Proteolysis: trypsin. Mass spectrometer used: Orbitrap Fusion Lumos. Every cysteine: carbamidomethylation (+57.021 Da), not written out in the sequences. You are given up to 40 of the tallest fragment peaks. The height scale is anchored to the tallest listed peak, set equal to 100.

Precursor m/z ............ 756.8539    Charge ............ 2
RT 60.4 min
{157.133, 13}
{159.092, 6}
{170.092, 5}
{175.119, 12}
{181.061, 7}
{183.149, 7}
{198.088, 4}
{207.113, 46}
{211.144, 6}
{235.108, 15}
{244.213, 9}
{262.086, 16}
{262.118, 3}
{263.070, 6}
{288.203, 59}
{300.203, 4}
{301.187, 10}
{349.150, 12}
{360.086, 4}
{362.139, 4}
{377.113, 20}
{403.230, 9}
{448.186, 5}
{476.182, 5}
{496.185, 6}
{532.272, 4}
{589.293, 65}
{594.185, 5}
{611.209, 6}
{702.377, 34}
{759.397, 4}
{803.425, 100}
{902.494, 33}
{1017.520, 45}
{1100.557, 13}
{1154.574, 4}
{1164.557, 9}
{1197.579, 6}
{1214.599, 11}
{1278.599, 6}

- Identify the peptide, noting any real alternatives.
  - SFNM(+15.99)DVTIGEDLR (99%)

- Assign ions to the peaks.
  803.425 = y7; 589.293 = y5; 288.203 = y2; 207.113 = a2; 1017.520 = y9; 702.377 = y6; 902.494 = y8; 377.113 = internal NM(+15.99)D; 262.086 = internal NM(+15.99); 235.108 = b2; 1100.557 = y10-CH4SO; 349.150 = b3; 175.119 = y1; 1214.599 = y11-CH4SO; 403.230 = y3; 1164.557 = y10; 611.209 = b5; 1278.599 = y11; 263.070 = internal M(+15.99)D; 496.185 = b4; 476.182 = internal NM(+15.99)DV; 594.185 = b5-NH3; 532.272 = y4; 362.139 = internal M(+15.99)DV; 262.118 = internal FN

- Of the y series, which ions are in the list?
  y1, y2, y3, y4, y5, y6, y7, y8, y9, y10 and y11.